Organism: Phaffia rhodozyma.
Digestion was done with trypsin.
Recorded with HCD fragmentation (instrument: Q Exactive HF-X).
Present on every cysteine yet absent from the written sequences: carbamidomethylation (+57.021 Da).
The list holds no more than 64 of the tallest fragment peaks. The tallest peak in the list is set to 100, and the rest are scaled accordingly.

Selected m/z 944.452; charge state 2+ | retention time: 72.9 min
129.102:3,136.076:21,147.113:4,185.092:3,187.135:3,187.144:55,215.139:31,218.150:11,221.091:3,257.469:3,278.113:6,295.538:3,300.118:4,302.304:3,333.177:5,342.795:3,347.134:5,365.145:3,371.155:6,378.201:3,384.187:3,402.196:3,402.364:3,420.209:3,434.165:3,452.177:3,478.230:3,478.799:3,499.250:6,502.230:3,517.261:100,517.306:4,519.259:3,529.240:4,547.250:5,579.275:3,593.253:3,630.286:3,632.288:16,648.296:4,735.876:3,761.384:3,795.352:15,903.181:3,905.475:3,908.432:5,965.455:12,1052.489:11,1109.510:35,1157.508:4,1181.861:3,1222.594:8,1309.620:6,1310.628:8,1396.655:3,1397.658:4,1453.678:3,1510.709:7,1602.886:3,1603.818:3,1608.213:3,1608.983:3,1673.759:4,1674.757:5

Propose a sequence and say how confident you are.
TIYGGSSLGSGIYDPSDAK (firm, 99%)

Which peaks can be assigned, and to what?
* 129.10 = y1-H2O
* 136.08 = imm(Y)
* 147.11 = y1
* 185.09 = internal-PS
* 187.14 = a2
* 215.14 = b2
* 218.15 = y2
* 221.09 = internal-YG
* 278.11 = internal-YGG
* 300.12 = internal-DPS
* 333.18 = y3
* 365.15 = internal-YGGS
* 371.16 = internal-PSDA
* 378.20 = b3
* 402.20 = y4-H2O
* 420.21 = y4
* 499.25 = y5-H2O
* 517.26 = y5
* 579.28 = b6
* 632.29 = y6
* 648.30 = b7-H2O
* 761.38 = b8-H2O
* 795.35 = y7
* 908.43 = y8
* 965.46 = y9
* 1052.49 = y10
* 1109.51 = y11
* 1222.59 = y12
* 1309.62 = y13
* 1310.63 = y13 13C
* 1396.66 = y14
* 1397.66 = y14 13C
* 1453.68 = y15
* 1510.71 = y16
* 1673.76 = y17
* 1674.76 = y17 13C